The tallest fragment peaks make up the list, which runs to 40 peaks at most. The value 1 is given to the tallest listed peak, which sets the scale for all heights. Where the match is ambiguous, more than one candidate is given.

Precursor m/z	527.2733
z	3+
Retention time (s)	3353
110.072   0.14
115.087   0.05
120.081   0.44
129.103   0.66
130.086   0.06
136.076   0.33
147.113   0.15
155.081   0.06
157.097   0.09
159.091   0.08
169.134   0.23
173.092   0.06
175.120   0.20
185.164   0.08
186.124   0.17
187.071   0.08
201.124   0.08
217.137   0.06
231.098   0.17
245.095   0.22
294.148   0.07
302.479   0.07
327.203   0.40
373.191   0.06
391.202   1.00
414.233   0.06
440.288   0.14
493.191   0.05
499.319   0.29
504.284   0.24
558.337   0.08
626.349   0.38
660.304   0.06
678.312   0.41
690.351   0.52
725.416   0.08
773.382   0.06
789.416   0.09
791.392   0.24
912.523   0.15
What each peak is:
ion	m/z
y1 +K	147.11
y2 +M(ox)	294.15
y3 +P	391.20
y4 +L	504.28
y6 +GE	690.35
y7 +V	789.42
b2 +GK	186.12
b6	678.31
b7 +I	791.39
y1-18	129.10
y1-17	130.09
y3-64	327.20
y3-18	373.19
y4-64	440.29
y6-64	626.35
y7-64	725.42
b6-18	660.30
b7-18	773.38
VG internal	157.10
GE internal	187.07
TE internal	231.10
PM(ox) internal	245.10
TEFD internal	493.19
imm(F)	120.08
Candidates:
* GKTEFDIVGELPM(ox)K, secure
Modifications: oxidation on M13; Chemical formula: C70H114N16O23S; Calculated mass: 1578.7963 Da; Share of listed intensity explained: 74%; Backbone bonds with an ion: 8 of 13; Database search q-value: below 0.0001; Order not fixed by the main ion series: G1-K2, T3-D6, G9-E10

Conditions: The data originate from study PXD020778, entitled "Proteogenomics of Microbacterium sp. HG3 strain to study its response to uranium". The analysed material came from Microbacterium sp. The sample: strain: HG3. The digestion used trypsin. The instrument used was Q Exactive HF.